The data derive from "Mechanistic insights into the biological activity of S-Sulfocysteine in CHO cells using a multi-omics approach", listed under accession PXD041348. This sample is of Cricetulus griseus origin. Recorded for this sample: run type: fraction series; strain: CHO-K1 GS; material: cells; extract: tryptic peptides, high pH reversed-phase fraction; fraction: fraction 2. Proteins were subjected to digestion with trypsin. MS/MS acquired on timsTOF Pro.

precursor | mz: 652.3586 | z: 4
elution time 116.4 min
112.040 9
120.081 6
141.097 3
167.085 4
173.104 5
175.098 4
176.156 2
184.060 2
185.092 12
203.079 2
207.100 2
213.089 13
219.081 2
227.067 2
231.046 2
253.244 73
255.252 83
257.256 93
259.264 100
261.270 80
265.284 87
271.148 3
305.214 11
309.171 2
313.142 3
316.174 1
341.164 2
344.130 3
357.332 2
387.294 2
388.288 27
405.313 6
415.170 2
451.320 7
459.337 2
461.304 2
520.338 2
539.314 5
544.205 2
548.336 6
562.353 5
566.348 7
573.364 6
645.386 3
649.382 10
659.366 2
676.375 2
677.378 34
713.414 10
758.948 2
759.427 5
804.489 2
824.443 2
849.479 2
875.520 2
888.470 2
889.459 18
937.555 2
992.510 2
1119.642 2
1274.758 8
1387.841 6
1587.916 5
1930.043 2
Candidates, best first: {"(+42.01)-SDK(+304.21)PNMAEIEK(+304.21)FDK(+304.21)": 0.90}
Mods: acetylation on the N-terminus, a TMTpro tag on K3, a TMTpro tag on K11 and a TMTpro tag on K14
Matched intensity: 16%
Bonds covered: 10 of 13
Protein: Thymosin beta (LOC118239413, A0A9J7K297)
Species: Cricetulus griseus
Neutral mass: 2605.405 Da
Residues the ladder does not order: S1-K3, P4-N5
Annotated peaks:
451.320  y1
566.348  y2
713.414  y3
573.364  y4²⁺
1274.758  y5
1387.841  y6
758.948  y7²⁺
1587.916  y8
1930.043  y11
677.378  b3
888.470  b5
548.336  y2-H2O
227.067  b2-H2O
659.366  b3-H2O
649.382  a3
120.081  imm. F
305.214  whole tag